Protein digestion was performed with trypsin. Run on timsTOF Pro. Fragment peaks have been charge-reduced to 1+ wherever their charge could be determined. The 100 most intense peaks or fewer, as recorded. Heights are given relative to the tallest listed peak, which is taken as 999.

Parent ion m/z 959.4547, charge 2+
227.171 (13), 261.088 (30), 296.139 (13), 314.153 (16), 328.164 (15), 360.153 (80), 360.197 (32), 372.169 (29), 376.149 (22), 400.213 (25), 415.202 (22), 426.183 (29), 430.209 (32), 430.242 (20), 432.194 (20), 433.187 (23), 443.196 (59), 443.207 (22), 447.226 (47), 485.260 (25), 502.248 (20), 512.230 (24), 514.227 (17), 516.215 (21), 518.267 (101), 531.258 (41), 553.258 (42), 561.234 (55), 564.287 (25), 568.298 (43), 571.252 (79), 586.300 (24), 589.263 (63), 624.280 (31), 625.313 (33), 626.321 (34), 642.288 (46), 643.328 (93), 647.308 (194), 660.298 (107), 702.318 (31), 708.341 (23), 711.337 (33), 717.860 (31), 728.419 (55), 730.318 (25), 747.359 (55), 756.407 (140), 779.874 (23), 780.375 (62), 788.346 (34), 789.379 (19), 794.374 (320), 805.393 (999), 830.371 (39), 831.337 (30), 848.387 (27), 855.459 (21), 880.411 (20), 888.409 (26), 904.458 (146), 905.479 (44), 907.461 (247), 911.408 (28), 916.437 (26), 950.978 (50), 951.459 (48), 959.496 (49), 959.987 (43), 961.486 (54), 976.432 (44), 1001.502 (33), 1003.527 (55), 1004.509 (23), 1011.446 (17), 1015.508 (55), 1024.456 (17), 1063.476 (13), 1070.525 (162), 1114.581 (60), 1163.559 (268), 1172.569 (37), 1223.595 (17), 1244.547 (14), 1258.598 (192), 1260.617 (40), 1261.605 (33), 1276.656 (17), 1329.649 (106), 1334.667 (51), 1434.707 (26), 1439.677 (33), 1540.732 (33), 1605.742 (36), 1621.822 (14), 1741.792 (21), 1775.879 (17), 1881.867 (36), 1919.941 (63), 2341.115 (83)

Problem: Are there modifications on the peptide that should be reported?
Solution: No modification to report.

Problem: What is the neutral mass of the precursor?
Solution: M = (m/z − 1.00728) × 2 = 1916.895 Da.

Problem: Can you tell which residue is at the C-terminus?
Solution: Arginine, R.

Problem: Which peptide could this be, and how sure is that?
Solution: EMVTQASTYLFEASQGR
Estimated probability: 99%

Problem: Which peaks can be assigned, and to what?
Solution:
261.088  b2
360.153  b3
360.197  y3
430.209  y4-NH3
443.196  b4-H2O
447.226  y4
518.267  y5
571.252  b5-H2O
589.263  b5
642.288  b6-H2O
647.308  y6
660.298  b6
730.318  b7-NH3
779.874  y14(2+)
794.374  y7
830.371  b8-H2O
848.387  b8
907.461  y8
1011.446  b9
1070.525  y9
1258.598  y11
1329.649  y12
1439.677  y13-H2O
1540.732  y14-H2O

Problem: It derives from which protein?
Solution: Calcium-activated chloride channel regulator 3A-1 (Clca3a1, Q9QX15), residues 54 to 70; number of other genes with the same peptide: 1.